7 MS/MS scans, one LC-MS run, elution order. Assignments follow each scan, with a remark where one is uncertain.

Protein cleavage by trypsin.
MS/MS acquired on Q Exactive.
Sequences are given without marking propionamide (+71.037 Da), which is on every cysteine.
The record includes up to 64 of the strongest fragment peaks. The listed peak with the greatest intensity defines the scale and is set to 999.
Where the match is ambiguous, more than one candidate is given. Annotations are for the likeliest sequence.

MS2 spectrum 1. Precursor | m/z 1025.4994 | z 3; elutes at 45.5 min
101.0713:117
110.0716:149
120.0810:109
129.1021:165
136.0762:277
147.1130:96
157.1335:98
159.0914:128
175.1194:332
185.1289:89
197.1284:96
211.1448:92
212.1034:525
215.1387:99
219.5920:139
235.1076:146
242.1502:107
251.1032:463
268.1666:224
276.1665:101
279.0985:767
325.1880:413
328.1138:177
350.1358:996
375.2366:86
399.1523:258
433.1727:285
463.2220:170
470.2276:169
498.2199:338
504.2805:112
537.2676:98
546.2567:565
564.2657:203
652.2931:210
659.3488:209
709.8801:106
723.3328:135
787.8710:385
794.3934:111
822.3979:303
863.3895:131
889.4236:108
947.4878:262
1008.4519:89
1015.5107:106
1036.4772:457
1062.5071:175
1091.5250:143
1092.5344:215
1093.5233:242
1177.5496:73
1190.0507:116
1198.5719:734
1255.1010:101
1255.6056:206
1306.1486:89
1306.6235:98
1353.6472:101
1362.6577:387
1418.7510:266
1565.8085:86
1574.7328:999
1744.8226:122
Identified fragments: 175.1194 (y1+ +R), 276.1665 (y2+ +T), 375.2366 (y3+ +V), 504.2805 (y4+ +E), 947.4878 (y8+), 1062.5071 (y9+ +D), 1177.5496 (y10+ +D), 1362.6577 (y12+ +GK), 1574.7328 (y14+ +PD), 787.8710 (y14++), 1744.8226 (y16+ +AV), 1036.4772 (y19++ +PDD), 1198.5719 (y22++ +PNL), 1255.1010 (y23++ +L), 279.0985 (b2+ +DY), 350.1358 (b3+ +A), 463.2220 (b4+ +L), 564.2657 (b5+ +T), 1190.0507 (y22-NH3++), 1353.6472 (y25-NH3++), 546.2567 (b5-H2O+), 659.3488 (b6-H2O+), 251.1032 (a2+), 157.1335 (internal-AL-CO), 185.1289 (internal-AL), 197.1284 (internal-VP), 211.1448 (internal-LP), 212.1034 (internal-PN), 215.1387 (internal-LT), 235.1076 (internal-YA), 268.1666 (internal-AVP), 325.1880 (internal-LPN), 328.1138 (internal-PDD), 399.1523 (internal-PDDA), 498.2199 (internal-PDDAV), 537.2676 (internal-PNLPD), 652.2931 (internal-PNLPDD), 136.0762 (imm(Y)), 1255.6056 (y23++ isotope)
Plausible peptides:
1. DYALTLPNLPDDAVPDGKDDSENLEVTR as its M+2 isotope [98%]
Elemental formula: C131H206N34O51

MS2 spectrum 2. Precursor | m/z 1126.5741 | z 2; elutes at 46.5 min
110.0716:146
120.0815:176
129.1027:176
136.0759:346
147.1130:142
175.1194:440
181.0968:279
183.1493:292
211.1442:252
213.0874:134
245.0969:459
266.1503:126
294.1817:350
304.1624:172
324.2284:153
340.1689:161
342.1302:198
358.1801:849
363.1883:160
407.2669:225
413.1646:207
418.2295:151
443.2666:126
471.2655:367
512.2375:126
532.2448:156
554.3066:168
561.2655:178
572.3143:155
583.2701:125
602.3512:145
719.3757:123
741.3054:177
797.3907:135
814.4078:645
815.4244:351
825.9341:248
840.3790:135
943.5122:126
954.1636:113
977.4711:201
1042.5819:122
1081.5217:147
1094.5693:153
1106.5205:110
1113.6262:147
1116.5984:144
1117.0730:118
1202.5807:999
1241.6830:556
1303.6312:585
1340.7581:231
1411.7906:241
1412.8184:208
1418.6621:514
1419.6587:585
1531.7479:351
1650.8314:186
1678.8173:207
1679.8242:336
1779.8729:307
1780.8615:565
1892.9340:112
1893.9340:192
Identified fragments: 175.1194 (y1+ +R), 304.1624 (y2+ +E), 561.2655 (y5+ +GAE), 814.4078 (y8+ +PGV), 977.4711 (y9+ +Y), 1202.5807 (y12+ +PGA), 1303.6312 (y13+ +T), 1418.6621 (y14+ +D), 1531.7479 (y15+ +I), 1678.8173 (y16+ +F), 1779.8729 (y17+ +T), 1892.9340 (y18+ +I), 245.0969 (b2+ +M(ox)P), 358.1801 (b3+ +L), 471.2655 (b4+ +I), 572.3143 (b5+ +T), 719.3757 (b6+ +F), 797.3907 (y8-NH3+), 181.0968 (b2-CH4SO+), 294.1817 (b3-CH4SO+), 340.1689 (b3-H2O+), 407.2669 (b4-CH4SO+), 554.3066 (b5-H2O+), 443.2666 (a4+), 183.1493 (internal-PL-CO), 211.1442 (internal-PL), 324.2284 (internal-PLI), 120.0815 (imm(F)), 136.0759 (imm(Y)), 1419.6587 (y14+ isotope), 1679.8242 (y16+ isotope), 1780.8615 (y17+ isotope), 1893.9340 (y18+ isotope)
Plausible peptides:
1. M(ox)PLITFIDTPGAYPGVGAEER as its M+2 isotope [45%]
2. M(ox)PIITFIDTPGAYPGVGAEER as its M+2 isotope [45%]

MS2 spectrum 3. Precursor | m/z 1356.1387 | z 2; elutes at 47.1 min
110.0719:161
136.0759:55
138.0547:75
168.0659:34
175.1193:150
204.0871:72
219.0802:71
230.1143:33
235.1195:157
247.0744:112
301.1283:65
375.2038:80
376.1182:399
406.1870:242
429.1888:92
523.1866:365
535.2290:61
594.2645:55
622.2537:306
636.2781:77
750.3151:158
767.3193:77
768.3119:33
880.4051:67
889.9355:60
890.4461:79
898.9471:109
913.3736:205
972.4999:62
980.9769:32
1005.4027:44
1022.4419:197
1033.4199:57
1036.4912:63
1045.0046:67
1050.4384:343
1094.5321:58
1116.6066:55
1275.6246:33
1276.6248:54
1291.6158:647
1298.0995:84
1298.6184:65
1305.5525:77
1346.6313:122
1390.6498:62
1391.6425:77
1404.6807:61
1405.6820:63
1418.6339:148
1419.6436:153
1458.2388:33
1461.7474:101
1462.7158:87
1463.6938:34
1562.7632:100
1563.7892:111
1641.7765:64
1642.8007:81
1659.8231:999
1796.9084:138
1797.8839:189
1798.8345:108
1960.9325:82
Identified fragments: 175.1193 (y1+ +R), 406.1870 (y3+ +GC), 535.2290 (y4+ +E), 636.2781 (y5+ +T), 767.3193 (y6+ +M), 880.4051 (y7+ +L), 1291.6158 (y12+), 1404.6807 (y13+ +L), 1562.7632 (y15+ +TG), 1659.8231 (y16+ +P), 898.9471 (y17++ +H), 247.0744 (b2+ +DM), 376.1182 (b3+ +E), 523.1866 (b4+ +F), 622.2537 (b5+ +V), 750.3151 (b6+ +Q), 913.3736 (b7+ +Y), 1050.4384 (b8+ +H), 1305.5525 (b11+ +PTG), 1418.6339 (b12+ +L), 1642.8007 (y16-NH3+), 889.9355 (y17-H2O++), 1033.4199 (b8-NH3+), 219.0802 (a2+), 594.2645 (a5+), 1022.4419 (a8+), 1390.6498 (a12+), 1346.6313 (p-NH3++), 235.1195 (internal-HP), 301.1283 (internal-YH), 375.2038 (internal-FVQ), 429.1888 (internal-QYH), 110.0719 (imm(H)), 136.0759 (imm(Y)), 1391.6425 (a12+ isotope), 1405.6820 (y13+ isotope), 1419.6436 (b12+ isotope)
Plausible peptides:
1. DMEFVQYHPTGLPGSGILMTEGCR as its M+2 isotope [99%]
Elemental formula: C117H181N31O37S3

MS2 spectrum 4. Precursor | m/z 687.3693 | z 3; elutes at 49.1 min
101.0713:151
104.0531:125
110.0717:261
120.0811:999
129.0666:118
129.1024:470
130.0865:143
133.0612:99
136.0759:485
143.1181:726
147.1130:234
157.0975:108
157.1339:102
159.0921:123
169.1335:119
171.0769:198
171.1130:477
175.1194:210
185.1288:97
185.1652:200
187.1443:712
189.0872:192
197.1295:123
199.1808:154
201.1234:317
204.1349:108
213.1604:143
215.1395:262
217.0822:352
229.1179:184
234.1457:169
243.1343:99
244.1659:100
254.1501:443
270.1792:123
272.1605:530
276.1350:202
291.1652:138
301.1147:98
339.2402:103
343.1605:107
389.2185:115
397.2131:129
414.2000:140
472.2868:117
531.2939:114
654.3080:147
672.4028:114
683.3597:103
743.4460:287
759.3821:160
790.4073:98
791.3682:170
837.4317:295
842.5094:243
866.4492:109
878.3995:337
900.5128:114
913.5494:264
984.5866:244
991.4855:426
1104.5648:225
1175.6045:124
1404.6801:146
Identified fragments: 147.1130 (y1+ +K), 204.1349 (y2+ +G), 291.1652 (y3+ +S), 654.3080 (y6+ +SEF), 791.3682 (y7+ +H), 878.3995 (y8+ +S), 991.4855 (y9+ +L), 1104.5648 (y10+ +I), 1175.6045 (y11+ +A), 1404.6801 (y13+ +DN), 759.3821 (y14++ +I), 837.4317 (y16++ +GV), 171.1130 (b2+ +GI), 272.1605 (b3+ +T), 129.1024 (y1-H2O+), 130.0865 (y1-NH3+), 254.1501 (b3-H2O+), 143.1181 (a2+), 244.1659 (a3+), 157.0975 (internal-GV), 157.1339 (internal-AI-CO), 185.1288 (internal-AI), 185.1652 (internal-VI-CO), 187.1443 (internal-IT-CO), 189.0872 (internal-SE-CO), 197.1295 (internal-IT-H2O), 201.1234 (internal-LS), 213.1604 (internal-VI), 215.1395 (internal-IT), 217.0822 (internal-SE), 229.1179 (internal-ID), 270.1792 (internal-IGV), 301.1147 (internal-DNA), 343.1605 (internal-IDN), 414.2000 (internal-IDNA), 110.0717 (imm(H)), 120.0811 (imm(F))
Plausible peptides:
1. GITIGVIDNAILSHSEFSGK as its M+2 isotope [99%]
Elemental formula: C91H148N24O30

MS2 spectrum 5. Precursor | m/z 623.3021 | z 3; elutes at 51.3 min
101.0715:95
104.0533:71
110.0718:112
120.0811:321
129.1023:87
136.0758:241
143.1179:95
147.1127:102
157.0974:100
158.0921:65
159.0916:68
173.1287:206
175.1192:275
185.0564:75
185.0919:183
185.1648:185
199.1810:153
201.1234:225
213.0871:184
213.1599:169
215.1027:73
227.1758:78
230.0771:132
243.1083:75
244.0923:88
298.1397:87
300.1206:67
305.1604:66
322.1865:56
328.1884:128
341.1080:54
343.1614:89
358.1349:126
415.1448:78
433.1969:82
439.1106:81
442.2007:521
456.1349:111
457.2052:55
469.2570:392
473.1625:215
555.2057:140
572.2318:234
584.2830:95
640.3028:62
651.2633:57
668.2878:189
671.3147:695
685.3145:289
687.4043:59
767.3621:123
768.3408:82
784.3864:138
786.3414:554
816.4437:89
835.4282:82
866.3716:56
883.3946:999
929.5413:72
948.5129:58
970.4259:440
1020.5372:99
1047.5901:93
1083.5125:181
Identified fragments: 175.1192 (y1+ +R), 322.1865 (y2+ +F), 469.2570 (y3+ +F), 584.2830 (y4+ +D), 671.3147 (y5+ +S), 786.3414 (y6+ +D), 883.3946 (y7+ +P), 442.2007 (y7++), 970.4259 (y8+ +S), 1083.5125 (y9+ +L), 230.0771 (b2+ +DN), 358.1349 (b3+ +Q), 473.1625 (b4+ +D), 572.2318 (b5+ +V), 685.3145 (b6+ +L), 784.3864 (b7+ +V), 158.0921 (y1-NH3+), 305.1604 (y2-NH3+), 866.3716 (y7-NH3+), 433.1969 (y7-H2O++), 341.1080 (b3-NH3+), 456.1349 (b4-NH3+), 555.2057 (b5-NH3+), 668.2878 (b6-NH3+), 767.3621 (b7-NH3+), 157.0974 (internal-SP-CO), 173.1287 (internal-LS-CO), 185.0919 (internal-SP), 185.1648 (internal-VL-CO), 201.1234 (internal-LS), 213.0871 (internal-PD), 213.1599 (internal-VL), 215.1027 (internal-DV), 243.1083 (internal-NQ), 244.0923 (internal-QD), 300.1206 (internal-SPD), 328.1884 (internal-DVL), 343.1614 (internal-QDV), 415.1448 (internal-PDSD), 457.2052 (internal-NQDV), 101.0715 (imm(Q)), 120.0811 (imm(F))
Plausible peptides:
1. DNQDVLVLSPDSDFFR as its M+1 isotope [99%]
Elemental formula: C82H123N21O29

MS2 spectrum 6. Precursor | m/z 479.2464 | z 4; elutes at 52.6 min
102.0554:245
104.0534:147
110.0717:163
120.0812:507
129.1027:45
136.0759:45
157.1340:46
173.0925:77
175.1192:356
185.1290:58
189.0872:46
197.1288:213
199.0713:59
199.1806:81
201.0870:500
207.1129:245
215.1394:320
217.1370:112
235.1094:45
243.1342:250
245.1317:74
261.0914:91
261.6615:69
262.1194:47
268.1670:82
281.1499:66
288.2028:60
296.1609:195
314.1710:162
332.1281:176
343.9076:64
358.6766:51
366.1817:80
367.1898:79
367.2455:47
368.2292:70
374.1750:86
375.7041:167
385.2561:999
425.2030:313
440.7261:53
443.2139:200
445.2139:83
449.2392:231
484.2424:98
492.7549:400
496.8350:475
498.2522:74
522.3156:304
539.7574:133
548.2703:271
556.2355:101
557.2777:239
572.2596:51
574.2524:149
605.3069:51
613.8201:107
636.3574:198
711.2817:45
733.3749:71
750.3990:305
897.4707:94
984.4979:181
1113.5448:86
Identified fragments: 175.1192 (y1+ +R), 288.2028 (y2+ +L), 385.2561 (y3+ +P), 522.3156 (y4+ +H), 261.6615 (y4++), 636.3574 (y5+ +N), 750.3990 (y6+ +N), 375.7041 (y6++), 897.4707 (y7+ +F), 449.2392 (y7++), 984.4979 (y8+ +S), 492.7549 (y8++), 1113.5448 (y9+ +E), 557.2777 (y9++), 613.8201 (y10++ +L), 243.1342 (b2+ +EL), 314.1710 (b3+ +A), 443.2139 (b4+ +E), 574.2524 (b5+ +M), 367.2455 (y3-H2O+), 368.2292 (y3-NH3+), 733.3749 (y6-NH3+), 367.1898 (y6-NH3++), 440.7261 (y7-NH3++), 484.2424 (y8-NH3++), 548.2703 (y9-H2O++), 605.3069 (y10-NH3++), 296.1609 (b3-H2O+), 425.2030 (b4-H2O+), 102.0554 (a1+), 215.1394 (a2+), 157.1340 (internal-LA-CO), 173.0925 (internal-AE-CO), 185.1290 (internal-LA), 201.0870 (internal-AE), 207.1129 (internal-SF-CO), 217.1370 (internal-ML-CO), 235.1094 (internal-SF), 245.1317 (internal-ML), 261.0914 (internal-EM), 262.1194 (internal-FN), 332.1281 (internal-AEM), 374.1750 (internal-EML), 445.2139 (internal-LAEM), 104.0534 (imm(M)), 110.0717 (imm(H)), 120.0812 (imm(F))
Plausible peptides:
1. ELAEMLLESFNNHPLR as its M+1 isotope [99%]
Elemental formula: C84H133N23O26S

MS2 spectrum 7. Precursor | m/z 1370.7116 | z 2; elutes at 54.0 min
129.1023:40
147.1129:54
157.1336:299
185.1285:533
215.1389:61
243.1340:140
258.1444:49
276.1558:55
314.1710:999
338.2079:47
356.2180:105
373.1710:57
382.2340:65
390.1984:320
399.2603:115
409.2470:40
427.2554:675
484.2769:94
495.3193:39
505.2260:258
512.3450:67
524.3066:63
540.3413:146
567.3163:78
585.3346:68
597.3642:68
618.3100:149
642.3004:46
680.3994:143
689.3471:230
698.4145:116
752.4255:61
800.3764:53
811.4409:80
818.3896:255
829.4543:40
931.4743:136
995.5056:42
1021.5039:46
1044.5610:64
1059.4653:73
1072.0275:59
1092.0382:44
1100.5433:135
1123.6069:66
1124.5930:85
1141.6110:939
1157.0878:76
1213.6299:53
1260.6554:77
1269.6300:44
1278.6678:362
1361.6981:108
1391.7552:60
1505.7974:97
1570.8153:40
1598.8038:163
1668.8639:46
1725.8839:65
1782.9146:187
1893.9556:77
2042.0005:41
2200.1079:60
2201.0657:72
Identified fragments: 147.1129 (y1+ +K), 276.1558 (y2+ +E), 390.1984 (y3+ +N), 505.2260 (y4+ +D), 618.3100 (y5+ +L), 689.3471 (y6+ +A), 818.3896 (y7+ +E), 931.4743 (y8+ +I), 1044.5610 (y9+ +L), 1141.6110 (y10+ +P), 1278.6678 (y11+ +H), 1391.7552 (y12+ +I), 1505.7974 (y13+ +N), 1668.8639 (y14+ +Y), 1725.8839 (y15+ +G), 1782.9146 (y16+ +G), 2042.0005 (y18+ +MQ), 1021.5039 (y18++), 1072.0275 (y19++ +T), 1100.5433 (y20++ +G), 1157.0878 (y21++ +L), 1213.6299 (y22++ +L), 185.1285 (b2+ +AI), 314.1710 (b3+ +E), 427.2554 (b4+ +L), 540.3413 (b5+ +L), 597.3642 (b6+ +G), 698.4145 (b7+ +T), 829.4543 (b8+ +M), 1598.8038 (b15+), 129.1023 (y1-H2O+), 258.1444 (y2-H2O+), 373.1710 (y3-NH3+), 800.3764 (y7-H2O+), 1123.6069 (y10-H2O+), 1124.5930 (y10-NH3+), 1260.6554 (y11-H2O+), 1092.0382 (y20-NH3++), 1269.6300 (y23-NH3++), 409.2470 (b4-H2O+), 680.3994 (b7-H2O+), 811.4409 (b8-H2O+), 157.1336 (a2+), 399.2603 (a4+), 512.3450 (a5+), 1570.8153 (a15+), 1361.6981 (p-NH3++), 215.1389 (internal-IE-CO), 243.1340 (internal-IE), 338.2079 (internal-IEL-H2O), 356.2180 (internal-IEL), 524.3066 (internal-PLIEA)
Plausible peptides:
1. AIELLGTMQGGYNIHPLIEALDNEK as its M+1 isotope [99%]
Elemental formula: C121H195N31O39S